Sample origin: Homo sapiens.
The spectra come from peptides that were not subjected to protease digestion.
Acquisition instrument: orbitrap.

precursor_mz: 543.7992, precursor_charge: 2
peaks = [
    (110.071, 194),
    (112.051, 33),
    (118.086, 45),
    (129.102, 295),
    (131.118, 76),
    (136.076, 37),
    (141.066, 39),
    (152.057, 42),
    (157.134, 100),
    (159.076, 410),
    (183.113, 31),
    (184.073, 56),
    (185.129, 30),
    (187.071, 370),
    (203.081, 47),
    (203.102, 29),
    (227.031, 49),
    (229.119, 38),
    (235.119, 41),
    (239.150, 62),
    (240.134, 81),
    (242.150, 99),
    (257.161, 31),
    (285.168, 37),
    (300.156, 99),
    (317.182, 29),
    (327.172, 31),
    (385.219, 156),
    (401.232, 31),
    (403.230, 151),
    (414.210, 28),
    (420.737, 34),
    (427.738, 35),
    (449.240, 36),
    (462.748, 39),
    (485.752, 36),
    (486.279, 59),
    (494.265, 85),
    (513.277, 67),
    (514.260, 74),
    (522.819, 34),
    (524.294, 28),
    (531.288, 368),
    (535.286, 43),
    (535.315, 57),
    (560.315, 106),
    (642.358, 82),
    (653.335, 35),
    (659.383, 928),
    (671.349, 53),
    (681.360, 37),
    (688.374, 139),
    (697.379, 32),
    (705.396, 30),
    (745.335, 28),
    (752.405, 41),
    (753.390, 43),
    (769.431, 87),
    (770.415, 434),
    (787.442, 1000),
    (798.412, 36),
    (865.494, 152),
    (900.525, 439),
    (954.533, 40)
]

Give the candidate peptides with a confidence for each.
DALQKQREV
Reliability: 0.99
Other possibilities: none

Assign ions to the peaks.
  787.442 y6
  659.383 y5
  900.525 y7
  770.415 y6-NH3
  159.076 a2
  187.071 b2
  531.288 y4
  385.219 y3-H2O
  403.230 y3
  157.134 AL-CO internal
  242.150 LQ internal
  300.156 b3
  769.431 y6-H2O
  642.358 y5-NH3
  514.260 y4-NH3
  513.277 y4-H2O
  118.086 y1
  535.286 p-NH3 2+
  954.533 y8-NH3
  229.119 y2-H2O
  285.168 QR internal
  420.737 b7 2+
  257.161 QK internal
  185.129 AL internal
  414.210 QRE internal

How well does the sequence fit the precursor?
The calculated m/z is 543.7987, so the error is +0.9 ppm.